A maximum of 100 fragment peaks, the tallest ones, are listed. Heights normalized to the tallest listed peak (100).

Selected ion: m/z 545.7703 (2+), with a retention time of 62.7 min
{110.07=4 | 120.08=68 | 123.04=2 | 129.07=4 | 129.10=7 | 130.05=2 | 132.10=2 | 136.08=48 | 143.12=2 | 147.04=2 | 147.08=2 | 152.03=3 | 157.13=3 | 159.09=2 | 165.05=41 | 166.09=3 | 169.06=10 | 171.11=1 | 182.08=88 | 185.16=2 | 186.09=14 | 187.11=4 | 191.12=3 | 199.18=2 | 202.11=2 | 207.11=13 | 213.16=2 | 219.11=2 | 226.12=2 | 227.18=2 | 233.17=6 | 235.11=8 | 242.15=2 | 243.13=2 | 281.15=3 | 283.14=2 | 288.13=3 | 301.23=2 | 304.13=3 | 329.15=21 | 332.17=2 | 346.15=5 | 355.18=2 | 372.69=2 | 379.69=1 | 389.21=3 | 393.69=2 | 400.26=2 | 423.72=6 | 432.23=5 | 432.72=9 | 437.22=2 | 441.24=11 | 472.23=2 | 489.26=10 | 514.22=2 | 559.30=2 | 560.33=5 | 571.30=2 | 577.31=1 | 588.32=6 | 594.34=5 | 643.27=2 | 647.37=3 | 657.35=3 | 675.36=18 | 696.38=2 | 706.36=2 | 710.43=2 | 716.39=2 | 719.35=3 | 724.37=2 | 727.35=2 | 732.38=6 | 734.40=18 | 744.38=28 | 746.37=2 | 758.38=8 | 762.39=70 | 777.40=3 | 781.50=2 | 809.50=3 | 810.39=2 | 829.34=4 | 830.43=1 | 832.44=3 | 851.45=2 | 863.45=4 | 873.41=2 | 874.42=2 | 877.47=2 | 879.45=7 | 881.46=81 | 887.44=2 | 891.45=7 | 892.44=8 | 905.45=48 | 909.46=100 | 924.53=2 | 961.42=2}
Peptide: GQFRVSSFY (confidence 99%)
Mass error: +1.6 ppm; Share of listed intensity explained: 74%; Source protein: Apolipoprotein B-100 (APOB, P04114); Residues: 1488-1496; Protein's organism: Homo sapiens; Stretches of unproven order: G1-Q2
What each peak is:
182.08  y1
329.15  y2
758.38  y6
379.69  y6++
905.45  y7
186.09  b2
489.26  b4
588.32  b5
675.36  b6
762.39  b7
909.46  b8
887.44  y7-H2O
169.06  b2-NH3
472.23  b4-NH3
571.30  b5-NH3
657.35  b6-H2O
744.38  b7-H2O
372.69  b7-H2O++
891.45  b8-H2O
892.44  b8-NH3
560.33  a5
647.37  a6
734.40  a7
881.46  a8
187.11  int(VS)
207.11  int(SF-CO)
235.11  int(SF)
120.08  imm. F
136.08  imm. Y

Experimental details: The sample derives from Homo sapiens. The sample: extract: HLA-I bound peptides (immunoprecipitation). The analysis was done without digesting the sample with a protease. Spectra were acquired by HCD fragmentation; the instrument was Orbitrap Fusion Lumos.